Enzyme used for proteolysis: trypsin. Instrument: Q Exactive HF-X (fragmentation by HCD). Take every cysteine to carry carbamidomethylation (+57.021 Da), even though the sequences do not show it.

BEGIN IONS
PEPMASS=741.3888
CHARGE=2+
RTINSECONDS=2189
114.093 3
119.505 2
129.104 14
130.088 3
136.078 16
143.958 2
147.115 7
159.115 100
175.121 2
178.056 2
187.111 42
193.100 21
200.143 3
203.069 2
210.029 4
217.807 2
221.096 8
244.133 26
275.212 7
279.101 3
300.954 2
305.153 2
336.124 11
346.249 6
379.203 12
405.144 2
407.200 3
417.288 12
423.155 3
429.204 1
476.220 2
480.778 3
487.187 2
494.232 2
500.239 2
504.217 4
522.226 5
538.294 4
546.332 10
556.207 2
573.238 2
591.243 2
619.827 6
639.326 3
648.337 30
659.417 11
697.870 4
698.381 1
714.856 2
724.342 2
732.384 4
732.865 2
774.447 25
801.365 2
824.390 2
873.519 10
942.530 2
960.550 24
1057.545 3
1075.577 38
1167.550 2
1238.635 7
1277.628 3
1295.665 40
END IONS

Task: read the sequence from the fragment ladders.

The precursor ion at m/z 741.3888 carries charge 2+, so its neutral mass is 1480.763 Da.

y ladder, starting at 19.018 for water plus a proton, read from the C-terminus:
y1 147.115: +128.097 = K
y2 275.212: +128.097 = K
y3 346.249: +71.037 = A
y4 417.288: +71.039 = A
y5 546.332: +129.044 = E
y6 659.417: +113.085 = L/I
y7 774.447: +115.030 = D
y8 873.519: +99.072 = V
y9 960.550: +87.031 = S
y10 1075.577: +115.027 = D
y11 1238.635: +163.058 = Y
y12 1295.665: +57.030 = G
Remaining mass between the last y ion and MH+: 186.11 = a gap that may be S + V (this step gives no order)

b ladder (N-terminus first), start = proton (1.007):
b2 187.111: +186.104 = a gap that may be S + V (this step gives no order)
b3 244.133: +57.022 = G
b4 407.200: +163.067 = Y
b5 522.226: +115.026 = D

Result: [186.104]GYDSVDLEAAKK, incomplete where a mass is shown. L is written for L/I.

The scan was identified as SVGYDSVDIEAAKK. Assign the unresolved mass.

SV accounts for the 186.104 gap (calc. 186.100).
Total: 1480.741 Da calculated, 1480.763 Da from the precursor.

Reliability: 99%
Interpreted peaks:
| m/z | ion |
|---|---|
| 129.10 | y1-H2O |
| 130.09 | y1-NH3 |
| 136.08 | Y immonium |
| 147.12 | y1 |
| 159.12 | a2 |
| 187.11 | b2 |
| 193.10 | internal-GY-CO |
| 200.14 | internal-AK |
| 203.07 | internal-DS |
| 221.10 | internal-GY |
| 244.13 | b3 |
| 275.21 | y2 |
| 279.10 | internal-YD |
| 336.12 | internal-GYD |
| 346.25 | y3 |
| 379.20 | a4 |
| 407.20 | b4 |
| 417.29 | y4 |
| 423.16 | internal-GYDS |
| 429.20 | internal-DIEA |
| 480.78 | y9++ |
| 494.23 | a5 |
| 504.22 | b5-H2O |
| 522.23 | b5 |
| 538.29 | y10++ |
| 546.33 | y5 |
| 619.83 | y11++ |
| 639.33 | y12-H2O++ |
| 648.34 | y12++ |
| 659.42 | y6 |
| 697.87 | y13++ |
| 732.38 | prec-H2O++ |
| 774.45 | y7 |
| 873.52 | y8 |
| 942.53 | y9-H2O |
| 960.55 | y9 |
| 1075.58 | y10 |
| 1238.64 | y11 |
| 1295.67 | y12 |